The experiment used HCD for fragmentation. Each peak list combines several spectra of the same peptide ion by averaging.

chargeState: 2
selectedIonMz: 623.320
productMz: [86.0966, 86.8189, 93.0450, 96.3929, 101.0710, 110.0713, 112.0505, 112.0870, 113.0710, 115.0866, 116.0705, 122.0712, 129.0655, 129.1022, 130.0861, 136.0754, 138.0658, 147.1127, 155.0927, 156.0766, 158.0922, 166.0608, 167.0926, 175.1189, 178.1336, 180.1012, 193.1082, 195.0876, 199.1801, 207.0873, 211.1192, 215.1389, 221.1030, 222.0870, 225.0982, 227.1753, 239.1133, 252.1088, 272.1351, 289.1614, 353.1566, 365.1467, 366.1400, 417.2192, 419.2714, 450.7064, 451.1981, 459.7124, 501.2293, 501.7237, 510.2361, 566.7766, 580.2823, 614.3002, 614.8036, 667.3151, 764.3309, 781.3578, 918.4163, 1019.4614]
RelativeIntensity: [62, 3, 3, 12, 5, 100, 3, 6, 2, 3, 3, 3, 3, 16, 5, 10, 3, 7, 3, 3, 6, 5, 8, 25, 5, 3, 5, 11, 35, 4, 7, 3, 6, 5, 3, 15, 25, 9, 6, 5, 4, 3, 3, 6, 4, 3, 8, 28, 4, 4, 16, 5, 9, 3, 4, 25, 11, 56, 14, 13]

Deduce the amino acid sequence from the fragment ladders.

For precursor m/z 623.320 and charge 2+: neutral mass 1244.625 Da.

Series: y; read from: C-terminus; start: water plus a proton (19.018):
y1 175.1189: +156.1011 = R
y2 289.1614: +114.0425 = N
y3 417.2192: +128.0578 = Q
y4 580.2823: +163.0631 = Y
y5 667.3151: +87.0328 = S
y6 781.3578: +114.0427 = N
y7 918.4163: +137.0585 = H
y8 1019.4614: +101.0451 = T
Gap between the last y ion and the whole peptide (MH+): 226.17 = maybe L/I + L/I

The steps fix [226.17]THNSYQNR, where a mass stands for residues that they leave open.

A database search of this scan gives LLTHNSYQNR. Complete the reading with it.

226.17: LL, 226.168 by calculation
Calculated mass 1244.626 Da; observed 1244.625 Da.

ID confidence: 99%
Explained peaks: [(175.1189, "y1"), (289.1614, "y2"), (417.2192, "y3"), (580.2823, "y4"), (667.3151, "y5"), (781.3578, "y6"), (918.4163, "y7"), (459.7124, "y7++"), (1019.4614, "y8"), (510.2361, "y8++"), (566.7766, "y9++"), (227.1753, "b2"), (158.0922, "y1-NH3"), (272.1351, "y2-NH3"), (764.3309, "y6-NH3"), (450.7064, "y7-H2O++"), (451.1981, "y7-NH3++"), (501.2293, "y8-H2O++"), (501.7237, "y8-NH3++"), (199.1801, "a2"), (614.8036, "precursor-NH3++"), (211.1192, "TH-CO internal"), (215.1389, "LT internal"), (221.1030, "TH-H2O internal"), (239.1133, "TH internal"), (252.1088, "HN internal"), (353.1566, "THN internal"), (365.1467, "NSY internal"), (86.0966, "immonium L/I"), (101.0710, "immonium Q"), (110.0713, "immonium H"), (112.0870, "immonium R-NH3"), (136.0754, "immonium Y")]